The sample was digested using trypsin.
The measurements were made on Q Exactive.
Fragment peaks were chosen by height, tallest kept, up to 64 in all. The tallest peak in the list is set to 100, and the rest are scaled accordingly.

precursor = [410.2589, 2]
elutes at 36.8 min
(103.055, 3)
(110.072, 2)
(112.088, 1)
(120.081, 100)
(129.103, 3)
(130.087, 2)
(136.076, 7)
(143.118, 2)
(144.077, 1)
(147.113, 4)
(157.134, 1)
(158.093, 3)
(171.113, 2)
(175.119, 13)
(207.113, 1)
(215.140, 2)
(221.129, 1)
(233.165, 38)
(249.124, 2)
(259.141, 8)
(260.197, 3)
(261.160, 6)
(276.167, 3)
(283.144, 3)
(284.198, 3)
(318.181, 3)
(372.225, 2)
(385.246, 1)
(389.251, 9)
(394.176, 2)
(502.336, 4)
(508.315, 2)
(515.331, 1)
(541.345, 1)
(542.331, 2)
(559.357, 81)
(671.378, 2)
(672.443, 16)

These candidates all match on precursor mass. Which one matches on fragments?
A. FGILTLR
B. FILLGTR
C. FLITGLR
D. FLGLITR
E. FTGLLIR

The answer is FLGLITR, option D. b and y ions matched to peaks: 5 for A, 5 for B, 4 for C, 8 for D and 3 for E.

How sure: very high, 99%
Marked peaks:
immonium R-NH3	112.09
immonium F	120.08
internal LG-CO	143.12
y1-NH3	158.09
internal LG	171.11
y1	175.12
internal IT	215.14
a2	233.17
y2-NH3	259.14
b2	261.16
y2	276.17
internal LGL	284.20
b3	318.18
y3-NH3	372.23
internal GLIT	385.25
y3	389.25
y4	502.34
y5-H2O	541.35
y5-NH3	542.33
y5	559.36
y6	672.44